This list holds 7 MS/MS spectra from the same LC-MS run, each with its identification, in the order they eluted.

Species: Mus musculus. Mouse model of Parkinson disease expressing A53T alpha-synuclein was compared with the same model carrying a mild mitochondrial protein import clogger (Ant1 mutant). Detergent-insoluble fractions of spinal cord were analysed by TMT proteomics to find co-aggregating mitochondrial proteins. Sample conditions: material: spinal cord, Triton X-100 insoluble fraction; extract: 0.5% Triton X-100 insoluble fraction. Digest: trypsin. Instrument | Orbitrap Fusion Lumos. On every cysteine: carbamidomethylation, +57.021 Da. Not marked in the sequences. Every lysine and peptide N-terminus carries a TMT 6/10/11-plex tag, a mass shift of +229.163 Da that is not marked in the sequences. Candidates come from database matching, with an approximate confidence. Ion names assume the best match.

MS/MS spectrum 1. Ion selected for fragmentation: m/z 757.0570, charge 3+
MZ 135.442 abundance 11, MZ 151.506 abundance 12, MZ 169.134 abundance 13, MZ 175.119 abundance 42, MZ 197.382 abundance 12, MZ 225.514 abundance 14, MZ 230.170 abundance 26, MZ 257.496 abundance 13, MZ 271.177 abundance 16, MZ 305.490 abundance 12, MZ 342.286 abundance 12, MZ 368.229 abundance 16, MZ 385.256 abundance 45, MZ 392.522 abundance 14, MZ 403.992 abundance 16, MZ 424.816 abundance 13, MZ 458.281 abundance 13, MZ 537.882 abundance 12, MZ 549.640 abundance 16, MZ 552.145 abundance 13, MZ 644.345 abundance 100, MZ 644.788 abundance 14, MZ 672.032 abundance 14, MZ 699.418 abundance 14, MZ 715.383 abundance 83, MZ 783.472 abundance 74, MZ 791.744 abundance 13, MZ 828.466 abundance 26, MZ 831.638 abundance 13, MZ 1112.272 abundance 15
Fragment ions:
- 175.119: y1 +R
- 385.256: y3 +PL
- 783.472: y7
- 458.281: b2 +VE
- 644.345: b4 +AD
- 715.383: b5 +A
- 828.466: b6 +I
- 271.177: y2-NH3
- 368.229: y3-NH3
- 230.170: cleaved tag
Shortlist:
- VEADAIENGDQDPVTTPLR - fairly confident, 90%
PTMs: only the fixed ones
Monoisotopic mass: 2268.1437 Da
From protein: MKIAA4127 protein (Bltp3a, Q570Z6)

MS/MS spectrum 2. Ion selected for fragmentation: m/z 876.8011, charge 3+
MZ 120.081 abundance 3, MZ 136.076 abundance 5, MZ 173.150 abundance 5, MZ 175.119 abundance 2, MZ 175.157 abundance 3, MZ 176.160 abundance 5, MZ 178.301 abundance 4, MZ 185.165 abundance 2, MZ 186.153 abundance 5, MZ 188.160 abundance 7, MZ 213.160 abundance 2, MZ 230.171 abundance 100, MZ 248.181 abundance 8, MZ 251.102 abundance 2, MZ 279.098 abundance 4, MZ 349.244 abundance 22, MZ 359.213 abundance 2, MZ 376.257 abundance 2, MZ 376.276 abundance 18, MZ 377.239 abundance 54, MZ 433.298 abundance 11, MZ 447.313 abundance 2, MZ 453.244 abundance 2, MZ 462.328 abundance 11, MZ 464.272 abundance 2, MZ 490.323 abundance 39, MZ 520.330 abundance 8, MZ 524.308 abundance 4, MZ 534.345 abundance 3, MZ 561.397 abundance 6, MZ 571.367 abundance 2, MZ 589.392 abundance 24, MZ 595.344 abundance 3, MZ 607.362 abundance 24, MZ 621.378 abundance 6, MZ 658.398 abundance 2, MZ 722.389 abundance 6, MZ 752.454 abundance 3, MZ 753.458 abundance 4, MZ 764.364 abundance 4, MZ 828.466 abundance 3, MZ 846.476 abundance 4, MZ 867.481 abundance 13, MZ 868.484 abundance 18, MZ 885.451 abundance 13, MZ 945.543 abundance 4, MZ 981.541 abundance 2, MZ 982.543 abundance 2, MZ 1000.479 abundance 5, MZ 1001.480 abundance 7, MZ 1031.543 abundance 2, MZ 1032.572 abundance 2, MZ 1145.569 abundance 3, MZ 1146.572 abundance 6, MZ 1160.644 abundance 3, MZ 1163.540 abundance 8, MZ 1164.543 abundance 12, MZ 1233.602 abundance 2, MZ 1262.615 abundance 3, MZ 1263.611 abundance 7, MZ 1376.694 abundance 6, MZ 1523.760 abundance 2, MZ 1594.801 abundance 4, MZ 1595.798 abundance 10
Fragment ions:
- 376.276: y1 +K
- 447.313: y2 +A
- 534.345: y3 +S
- 621.378: y4 +S
- 981.541: y8
- 359.213: b1 +E
- 571.367: b3 +LV
- 658.398: b4 +S
- 846.476: b6 +ST
- 945.543: b7 +V
- 1032.572: b8 +S
- 1160.644: b10 +GA
- 828.466: b6-H2O
- 230.171: cleaved tag
- 982.543: y8 iso1
Shortlist:
- ELVSSTVSGAQEMVSSSVSSAK - fairly confident, 90%
PTMs: only the fixed ones
Monoisotopic mass: 2627.3730 Da
From protein: Perilipin-3 (Plin3, Q9DBG5)
Another precursor seems to contribute: FLVYDYDSSGK (2+, m/z 876.47): y2 433.298, b2 490.323, y3 520.330, b3 589.392, y4 607.362, y5 722.389, b4 752.454, b5 867.481, y6 885.451, y7 1000.479, b7 1145.569, y8 1163.540, y9 1262.615

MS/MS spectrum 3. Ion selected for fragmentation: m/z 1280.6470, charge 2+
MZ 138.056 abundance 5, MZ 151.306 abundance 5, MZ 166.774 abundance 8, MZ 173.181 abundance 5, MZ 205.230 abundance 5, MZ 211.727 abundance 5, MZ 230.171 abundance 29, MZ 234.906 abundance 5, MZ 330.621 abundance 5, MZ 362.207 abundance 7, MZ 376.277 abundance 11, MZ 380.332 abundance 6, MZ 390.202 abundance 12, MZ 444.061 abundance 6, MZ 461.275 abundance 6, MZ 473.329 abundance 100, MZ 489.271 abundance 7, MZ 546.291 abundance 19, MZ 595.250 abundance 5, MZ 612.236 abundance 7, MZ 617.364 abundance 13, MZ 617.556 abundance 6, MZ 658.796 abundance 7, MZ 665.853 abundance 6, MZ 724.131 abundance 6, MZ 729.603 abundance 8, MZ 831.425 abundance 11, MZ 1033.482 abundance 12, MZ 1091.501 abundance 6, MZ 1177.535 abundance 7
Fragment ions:
- 376.277: y1 +K
- 473.329: y2 +P
- 390.202: b1 +C
- 489.271: b2 +V
- 546.291: b3 +G
- 831.425: b6 +VGE
- 1033.482: b8 +SD
- 1177.535: b10 +GS
- 362.207: a1
- 461.275: a2
- 230.171: cleaved tag
Shortlist:
- CVGVGESDGSIWNPDGIDPK - fairly confident, 90%
PTMs: only the fixed ones
Monoisotopic mass: 2559.2681 Da
From protein: Glutamate dehydrogenase 1, mitochondrial (Glud1, P26443)

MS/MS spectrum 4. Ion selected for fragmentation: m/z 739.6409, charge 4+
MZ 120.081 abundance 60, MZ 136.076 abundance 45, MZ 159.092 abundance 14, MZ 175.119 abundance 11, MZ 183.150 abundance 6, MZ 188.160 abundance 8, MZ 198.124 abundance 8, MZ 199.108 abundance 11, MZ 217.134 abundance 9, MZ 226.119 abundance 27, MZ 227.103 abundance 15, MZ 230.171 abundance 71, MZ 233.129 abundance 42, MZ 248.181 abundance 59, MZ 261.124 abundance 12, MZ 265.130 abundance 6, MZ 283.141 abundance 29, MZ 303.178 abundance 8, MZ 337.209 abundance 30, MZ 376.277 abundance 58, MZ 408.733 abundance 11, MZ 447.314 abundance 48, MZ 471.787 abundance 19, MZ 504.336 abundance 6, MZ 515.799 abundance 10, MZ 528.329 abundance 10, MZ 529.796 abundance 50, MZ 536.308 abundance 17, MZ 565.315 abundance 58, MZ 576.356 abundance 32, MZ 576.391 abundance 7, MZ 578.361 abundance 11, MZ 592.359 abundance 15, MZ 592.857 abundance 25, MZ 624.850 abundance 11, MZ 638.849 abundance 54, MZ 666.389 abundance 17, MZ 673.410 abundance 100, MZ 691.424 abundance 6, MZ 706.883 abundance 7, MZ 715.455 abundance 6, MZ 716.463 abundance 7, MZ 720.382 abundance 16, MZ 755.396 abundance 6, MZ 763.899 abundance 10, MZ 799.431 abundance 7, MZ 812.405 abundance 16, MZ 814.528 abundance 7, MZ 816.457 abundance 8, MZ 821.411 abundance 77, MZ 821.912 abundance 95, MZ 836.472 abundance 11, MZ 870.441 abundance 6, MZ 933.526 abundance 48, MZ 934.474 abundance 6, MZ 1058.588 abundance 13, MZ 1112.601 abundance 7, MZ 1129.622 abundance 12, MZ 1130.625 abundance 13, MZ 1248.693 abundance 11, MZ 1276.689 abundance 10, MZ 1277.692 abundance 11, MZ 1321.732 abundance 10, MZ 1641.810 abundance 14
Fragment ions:
- 376.277: y1 +K
- 447.314: y2 +A
- 576.356: y3 +E
- 673.410: y4 +P
- 337.209: y4^2
- 836.472: y5 +Y
- 933.526: y6 +P
- 816.457: b5
- 408.733: b5^2
- 1058.588: b7 +LE
- 529.796: b7^2
- 1129.622: b8 +A
- 565.315: b8^2
- 1276.689: b9 +F
- 638.849: b9^2
- 720.382: b10^2 +Y
- 763.899: b11^2 +S
- 1641.810: b12 +D
- 821.411: b12^2
- 536.308: y8-H2O^2
- 799.431: b5-NH3
- 1112.601: b8-NH3
- 812.405: b12-H2O^2
- 1248.693: a9
- 198.124: internal-PQ-CO
- 199.108: internal-PE-CO
- 226.119: internal-PQ
- 227.103: internal-PE
- 233.129: internal-PY-CO
- 261.124: internal-PY
- 283.141: internal-PQG
- 120.081: immonium F
- 136.076: immonium Y
- 230.171: cleaved tag
- 821.912: b12^2 iso1
- 1130.625: b8 iso1
- 1277.692: b9 iso1
Shortlist:
- RGPFELEAFYSDPQGVPYPEAK - confident, 99%
PTMs: only the fixed ones
Monoisotopic mass: 2954.5220 Da
From protein: Heat shock protein 105 kDa (Hsph1, Q61699)

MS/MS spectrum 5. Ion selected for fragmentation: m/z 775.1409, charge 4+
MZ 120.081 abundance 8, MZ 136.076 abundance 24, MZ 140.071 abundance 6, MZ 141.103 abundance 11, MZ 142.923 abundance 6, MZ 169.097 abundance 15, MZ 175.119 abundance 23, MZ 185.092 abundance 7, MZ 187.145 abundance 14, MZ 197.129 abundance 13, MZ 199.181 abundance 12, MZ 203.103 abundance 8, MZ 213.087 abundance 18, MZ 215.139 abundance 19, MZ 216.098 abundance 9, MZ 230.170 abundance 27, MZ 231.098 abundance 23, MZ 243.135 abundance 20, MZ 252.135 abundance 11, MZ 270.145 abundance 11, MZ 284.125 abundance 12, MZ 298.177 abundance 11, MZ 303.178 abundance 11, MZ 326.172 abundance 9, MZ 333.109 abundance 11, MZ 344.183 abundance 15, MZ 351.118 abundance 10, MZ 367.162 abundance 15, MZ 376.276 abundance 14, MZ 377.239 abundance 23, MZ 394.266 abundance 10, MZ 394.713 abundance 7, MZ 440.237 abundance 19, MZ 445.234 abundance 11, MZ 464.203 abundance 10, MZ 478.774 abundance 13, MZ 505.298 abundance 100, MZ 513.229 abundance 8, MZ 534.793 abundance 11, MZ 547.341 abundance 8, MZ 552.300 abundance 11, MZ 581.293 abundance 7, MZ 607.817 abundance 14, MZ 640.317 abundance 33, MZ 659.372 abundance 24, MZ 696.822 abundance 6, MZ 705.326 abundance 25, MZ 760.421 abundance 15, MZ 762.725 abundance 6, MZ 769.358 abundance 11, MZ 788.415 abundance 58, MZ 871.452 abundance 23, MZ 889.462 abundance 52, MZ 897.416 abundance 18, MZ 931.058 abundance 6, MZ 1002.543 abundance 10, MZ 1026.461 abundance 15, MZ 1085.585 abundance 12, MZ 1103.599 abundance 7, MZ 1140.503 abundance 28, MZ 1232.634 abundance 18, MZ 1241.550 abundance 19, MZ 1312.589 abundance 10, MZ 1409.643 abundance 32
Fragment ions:
- 175.119: y1 +R
- 303.178: y2 +Q
- 440.237: y3 +H
- 640.317: y5 +AE
- 769.358: y6 +E
- 897.416: y7 +Q
- 1026.461: y8 +E
- 1140.503: y9 +N
- 1241.550: y10 +T
- 1312.589: y11 +A
- 1409.643: y12 +P
- 705.326: y12^2
- 377.239: b1 +F
- 505.298: b2 +Q
- 659.372: b4 +PG
- 788.415: b5 +E
- 889.462: b6 +T
- 1002.543: b7 +L
- 1103.599: b8 +T
- 1232.634: b9 +E
- 871.452: b6-H2O
- 1085.585: b8-H2O
- 760.421: a5
- 141.103: internal-PA-CO
- 169.097: internal-PA
- 187.145: internal-TL-CO
- 197.129: internal-TL-H2O
- 203.103: internal-ET-CO
- 213.087: internal-ET-H2O
- 215.139: internal-TL
- 216.098: internal-TN
- 231.098: internal-ET
- 243.135: internal-EI
- 252.135: internal-TPA-H2O
- 270.145: internal-TPA
- 284.125: internal-PGE
- 326.172: internal-ETL-H2O
- 344.183: internal-ETL
- 513.229: internal-PATNE
- 120.081: immonium F
- 230.170: cleaved tag
Shortlist:
- FQPGETLTEILETPATNEQEAEHQR - confident, 99%
PTMs: only the fixed ones
Monoisotopic mass: 3096.5203 Da
From protein: Ras GTPase-activating-like protein IQGAP1 (Iqgap1, Q9JKF1)

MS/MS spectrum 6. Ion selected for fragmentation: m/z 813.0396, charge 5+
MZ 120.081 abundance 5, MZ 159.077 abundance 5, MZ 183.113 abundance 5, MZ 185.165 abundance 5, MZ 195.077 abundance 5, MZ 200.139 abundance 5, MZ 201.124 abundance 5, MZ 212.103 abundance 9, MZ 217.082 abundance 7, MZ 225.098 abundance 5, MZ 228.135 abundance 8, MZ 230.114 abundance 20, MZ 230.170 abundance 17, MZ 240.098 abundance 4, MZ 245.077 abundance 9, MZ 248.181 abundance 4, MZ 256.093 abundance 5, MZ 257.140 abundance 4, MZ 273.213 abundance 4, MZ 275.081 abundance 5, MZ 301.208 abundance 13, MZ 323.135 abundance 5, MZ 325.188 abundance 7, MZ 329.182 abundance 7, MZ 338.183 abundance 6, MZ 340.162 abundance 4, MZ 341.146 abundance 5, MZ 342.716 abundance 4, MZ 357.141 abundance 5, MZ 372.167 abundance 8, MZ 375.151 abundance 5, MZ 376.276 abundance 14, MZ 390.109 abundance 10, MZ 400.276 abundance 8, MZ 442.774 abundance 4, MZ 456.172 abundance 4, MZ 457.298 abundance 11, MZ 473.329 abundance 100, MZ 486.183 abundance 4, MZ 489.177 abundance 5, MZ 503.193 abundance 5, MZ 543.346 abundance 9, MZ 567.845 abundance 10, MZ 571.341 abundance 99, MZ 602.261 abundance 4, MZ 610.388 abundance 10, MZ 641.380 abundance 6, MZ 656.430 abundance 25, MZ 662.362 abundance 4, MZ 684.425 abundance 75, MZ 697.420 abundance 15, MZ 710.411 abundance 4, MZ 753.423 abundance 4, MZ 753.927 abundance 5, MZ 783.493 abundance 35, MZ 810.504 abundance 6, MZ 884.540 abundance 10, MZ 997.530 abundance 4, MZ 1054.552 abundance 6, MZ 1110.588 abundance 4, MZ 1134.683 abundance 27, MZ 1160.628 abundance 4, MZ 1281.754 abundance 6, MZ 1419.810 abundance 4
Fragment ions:
- 376.276: y1 +K
- 473.329: y2 +P
- 610.388: y3 +H
- 697.420: y4 +S
- 810.504: y5 +L
- 1134.683: y8 +PNL
- 567.845: y8^2
- 1281.754: y9 +F
- 641.380: y9^2
- 753.423: y11^2 +SH
- 1110.588: y17^2
- 301.208: b1 +A
- 400.276: b2 +V
- 457.298: b3 +G
- 571.341: b4 +N
- 684.425: b5 +I
- 783.493: b6 +V
- 884.540: b7 +T
- 273.213: a1
- 543.346: a4
- 656.430: a5
- 159.077: internal-TG
- 183.113: internal-VT-H2O
- 200.139: internal-NI-CO
- 201.124: internal-VT
- 212.103: internal-PN
- 217.082: internal-TD
- 225.098: internal-SH
- 228.135: internal-NI
- 230.114: internal-QT
- 245.077: internal-DE
- 275.081: internal-NC
- 325.188: internal-PNL
- 329.182: internal-TQV
- 338.183: internal-LSH
- 372.167: internal-SHF
- 375.151: internal-TGTD
- 390.109: internal-NCD
- 489.177: internal-NCDV
- 503.193: internal-LNCD
- 662.362: internal-PNLLSH
- 120.081: immonium F
- 230.170: cleaved tag
- 753.927: y11^2 iso1
Shortlist:
- AVGNIVTGTDEQTQVVLNCDVLSHFPNLLSHPK - confident, 99%
PTMs: only the fixed ones
Monoisotopic mass: 4060.1457 Da
From protein: Importin subunit alpha-4 (Kpna3, O35344)

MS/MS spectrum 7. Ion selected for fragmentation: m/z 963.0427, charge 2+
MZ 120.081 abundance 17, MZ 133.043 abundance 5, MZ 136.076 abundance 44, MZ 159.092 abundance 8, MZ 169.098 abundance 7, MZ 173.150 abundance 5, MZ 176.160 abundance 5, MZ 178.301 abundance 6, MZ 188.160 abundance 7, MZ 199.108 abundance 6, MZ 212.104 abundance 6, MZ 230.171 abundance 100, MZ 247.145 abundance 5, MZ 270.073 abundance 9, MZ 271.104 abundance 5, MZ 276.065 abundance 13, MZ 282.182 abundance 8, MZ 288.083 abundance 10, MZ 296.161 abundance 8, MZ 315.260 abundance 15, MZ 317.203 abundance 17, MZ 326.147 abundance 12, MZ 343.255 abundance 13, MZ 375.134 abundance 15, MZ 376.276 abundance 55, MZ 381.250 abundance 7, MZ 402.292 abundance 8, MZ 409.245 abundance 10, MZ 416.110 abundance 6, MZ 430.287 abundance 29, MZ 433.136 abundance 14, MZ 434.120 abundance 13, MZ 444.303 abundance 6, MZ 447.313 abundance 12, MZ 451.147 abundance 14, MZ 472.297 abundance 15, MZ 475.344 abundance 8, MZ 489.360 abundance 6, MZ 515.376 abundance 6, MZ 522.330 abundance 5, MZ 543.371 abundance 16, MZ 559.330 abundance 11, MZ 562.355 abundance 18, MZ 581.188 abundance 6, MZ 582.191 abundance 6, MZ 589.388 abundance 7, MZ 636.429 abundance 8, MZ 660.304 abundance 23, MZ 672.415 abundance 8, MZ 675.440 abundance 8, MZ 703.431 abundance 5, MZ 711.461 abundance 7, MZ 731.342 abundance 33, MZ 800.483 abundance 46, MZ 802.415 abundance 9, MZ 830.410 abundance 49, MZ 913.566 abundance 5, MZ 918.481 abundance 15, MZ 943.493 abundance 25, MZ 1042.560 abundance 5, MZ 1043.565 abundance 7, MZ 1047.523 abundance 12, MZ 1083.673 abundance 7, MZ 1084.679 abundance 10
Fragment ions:
- 376.276: y1 +K
- 489.360: y2 +L
- 636.429: y3 +F
- 343.255: b1 +I
- 472.297: b2 +E
- 559.330: b3 +S
- 672.415: b4 +L
- 918.481: b6 +MD
- 1047.523: b7 +E
- 315.260: a1
- 444.303: a2
- 120.081: immonium F
- 230.171: cleaved tag
Shortlist:
- IESLMDEIEFLK - confident, 99%
PTMs: only the fixed ones
Monoisotopic mass: 1924.0633 Da
From protein: Peripherin (Prph, P15331)